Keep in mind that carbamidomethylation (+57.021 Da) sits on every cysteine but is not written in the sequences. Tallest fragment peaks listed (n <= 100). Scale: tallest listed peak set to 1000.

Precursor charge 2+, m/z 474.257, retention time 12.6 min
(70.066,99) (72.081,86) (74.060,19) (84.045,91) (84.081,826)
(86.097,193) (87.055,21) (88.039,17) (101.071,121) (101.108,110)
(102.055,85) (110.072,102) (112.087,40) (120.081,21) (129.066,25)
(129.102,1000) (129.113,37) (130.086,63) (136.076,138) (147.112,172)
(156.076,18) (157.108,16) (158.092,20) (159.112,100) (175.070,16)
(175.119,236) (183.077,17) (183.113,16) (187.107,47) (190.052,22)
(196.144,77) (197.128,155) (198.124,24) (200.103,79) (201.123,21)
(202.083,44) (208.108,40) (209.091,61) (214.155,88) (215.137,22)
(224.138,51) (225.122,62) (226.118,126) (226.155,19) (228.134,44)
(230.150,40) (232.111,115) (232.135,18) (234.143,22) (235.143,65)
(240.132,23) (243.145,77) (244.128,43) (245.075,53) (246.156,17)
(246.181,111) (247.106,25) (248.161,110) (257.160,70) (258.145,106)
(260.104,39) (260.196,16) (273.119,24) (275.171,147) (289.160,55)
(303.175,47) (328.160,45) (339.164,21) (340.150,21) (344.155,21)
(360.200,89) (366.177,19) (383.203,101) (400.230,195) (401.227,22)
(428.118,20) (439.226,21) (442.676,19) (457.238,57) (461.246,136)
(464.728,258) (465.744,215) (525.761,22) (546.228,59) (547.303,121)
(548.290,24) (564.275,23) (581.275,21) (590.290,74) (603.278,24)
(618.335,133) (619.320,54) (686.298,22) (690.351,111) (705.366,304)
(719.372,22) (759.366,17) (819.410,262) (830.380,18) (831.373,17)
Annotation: 175.119 y_1 +R | 303.175 y_2 +Q | 400.230 y_3 +P | 547.303 y_4 +F | 618.335 y_5 +A | 705.366 y_6 +S | 819.410 y_7 +N | 243.145 b_2 +KN | 157.108 y_1-H2O | 158.092 y_1-NH3 | 226.118 b_2-NH3 | 383.203 b_4-H2O | 101.108 a_1 | 465.744 p-NH3²⁺ | 273.119 int. NSA | 70.066 imm(P) | 84.045 imm(Q-NH3) | 84.081 imm(K-NH3) | 87.055 imm(N) | 101.071 imm(Q) | 112.087 imm(R-NH3) | 120.081 imm(F) | 129.113 imm(R)
Best candidate: KNSAFPQR (99%)
Modified residues: none | Matched intensity: 38% | Source protein: Large ribosomal subunit protein uL29 (100121722, A0A7M7G4G3) | Measured neutral mass: 946.499 Da | Residues whose order the peaks leave open: none

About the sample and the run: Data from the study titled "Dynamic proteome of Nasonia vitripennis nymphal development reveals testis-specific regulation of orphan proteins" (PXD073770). Biological source: Nasonia vitripennis. Protein cleavage by trypsin. Which instrument? Q Exactive HF.